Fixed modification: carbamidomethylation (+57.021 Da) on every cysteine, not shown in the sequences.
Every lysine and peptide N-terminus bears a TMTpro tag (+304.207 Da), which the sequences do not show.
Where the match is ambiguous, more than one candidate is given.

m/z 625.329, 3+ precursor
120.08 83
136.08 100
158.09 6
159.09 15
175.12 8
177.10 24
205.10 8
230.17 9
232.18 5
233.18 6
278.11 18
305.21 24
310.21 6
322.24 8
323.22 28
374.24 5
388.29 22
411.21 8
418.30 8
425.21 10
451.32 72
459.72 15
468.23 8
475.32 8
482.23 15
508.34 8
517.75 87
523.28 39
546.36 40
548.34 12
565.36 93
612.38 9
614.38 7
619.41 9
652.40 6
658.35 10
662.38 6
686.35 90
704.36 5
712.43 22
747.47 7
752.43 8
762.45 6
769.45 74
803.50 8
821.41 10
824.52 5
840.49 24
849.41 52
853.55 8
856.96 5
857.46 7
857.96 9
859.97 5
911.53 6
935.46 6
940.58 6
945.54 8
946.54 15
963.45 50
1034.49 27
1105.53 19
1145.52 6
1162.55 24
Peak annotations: 451.32 -> y1+ | 565.36 -> y2+ | 712.43 -> y3+ | 769.45 -> y4+ | 840.49 -> y5+ | 911.53 -> y6+ | 523.28 -> b1+ | 686.35 -> b2+ | 849.41 -> b3+ | 963.45 -> b4+ | 1034.49 -> b5+ | 1105.53 -> b6+ | 1162.55 -> b7+ | 548.34 -> y2-NH3+ | 752.43 -> y4-NH3+ | 1145.52 -> b7-NH3+ | 658.35 -> a2+ | 821.41 -> a3+ | 935.46 -> a4+ | 177.10 -> internal-GF-CO | 205.10 -> internal-GF | 278.11 -> internal-YN | 120.08 -> F immonium | 136.08 -> Y immonium | 159.09 -> W immonium | 305.21 -> whole tag
Leading candidate: W[Dioxidation]YYNAAGFNK (fairly high)
Modifications: dioxidation on W1; Monoisotopic mass: 1872.9656 Da; Matched intensity: 67%; Bonds covered: 9 of 9; Protein match: Cytochrome b-c1 complex subunit 7 (Uqcrb, Q9D855); Protein positions: 20-29; Measured neutral mass: 1872.965 Da; Residues whose order the peaks leave open: none

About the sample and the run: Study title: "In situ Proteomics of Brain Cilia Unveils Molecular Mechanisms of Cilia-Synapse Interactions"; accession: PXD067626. The analysed material came from Mus musculus. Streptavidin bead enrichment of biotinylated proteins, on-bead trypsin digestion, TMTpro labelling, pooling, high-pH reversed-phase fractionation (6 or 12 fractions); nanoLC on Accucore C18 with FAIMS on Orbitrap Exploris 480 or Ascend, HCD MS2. Conditions of this sample: extract: streptavidin-enriched biotinylated proteins; fraction: fraction 11. The peptides result from digestion with trypsin. Note that fragmentation was by HCD.